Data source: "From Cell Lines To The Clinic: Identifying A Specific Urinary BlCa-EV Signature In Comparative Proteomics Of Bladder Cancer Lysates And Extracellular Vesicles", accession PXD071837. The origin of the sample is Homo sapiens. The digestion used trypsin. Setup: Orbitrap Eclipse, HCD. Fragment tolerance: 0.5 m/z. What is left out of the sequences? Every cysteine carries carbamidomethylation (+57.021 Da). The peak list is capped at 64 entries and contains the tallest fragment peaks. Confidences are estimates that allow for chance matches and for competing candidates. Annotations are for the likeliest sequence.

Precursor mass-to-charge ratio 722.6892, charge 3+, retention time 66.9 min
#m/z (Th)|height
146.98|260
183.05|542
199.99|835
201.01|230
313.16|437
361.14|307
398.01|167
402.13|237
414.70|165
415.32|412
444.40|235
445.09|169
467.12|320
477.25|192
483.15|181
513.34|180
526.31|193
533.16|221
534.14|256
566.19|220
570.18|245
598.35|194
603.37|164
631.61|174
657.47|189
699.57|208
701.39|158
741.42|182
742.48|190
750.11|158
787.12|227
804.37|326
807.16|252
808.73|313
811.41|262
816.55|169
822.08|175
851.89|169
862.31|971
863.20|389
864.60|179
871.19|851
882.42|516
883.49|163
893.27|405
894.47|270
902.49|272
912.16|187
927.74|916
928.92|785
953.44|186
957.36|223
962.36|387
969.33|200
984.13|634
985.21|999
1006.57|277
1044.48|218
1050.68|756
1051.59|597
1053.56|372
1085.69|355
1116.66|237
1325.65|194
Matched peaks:
- 146.98: y1 +K
- 361.14: y3 +TL
- 533.16: y5 +GD
- 882.42: y7 +WY
- 953.44: y8 +A
- 477.25: y8++
- 1050.68: y9 +P
- 807.16: y13++
- 871.19: y14++ +Q
- 927.74: y15++ +L
- 984.13: y16++ +L
- 199.99: b2 +AQ
- 313.16: b3 +L
- 1116.66: b9
- 183.05: b2-NH3
- 598.35: b10-H2O++
- 883.49: y7 isotope
- 1051.59: y9 isotope
Sequence: AQLLQCQHHPAWYGDTLK
Certainty: 99%
PTMs: only the fixed ones
Mass error: -0.9 ppm
Bonds covered: 10 of 17
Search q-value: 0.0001
Source protein: Bridge-like lipid transfer protein family member 2 (BLTP2, Q14667)
Location: 1603-1620
Protein's organism: Homo sapiens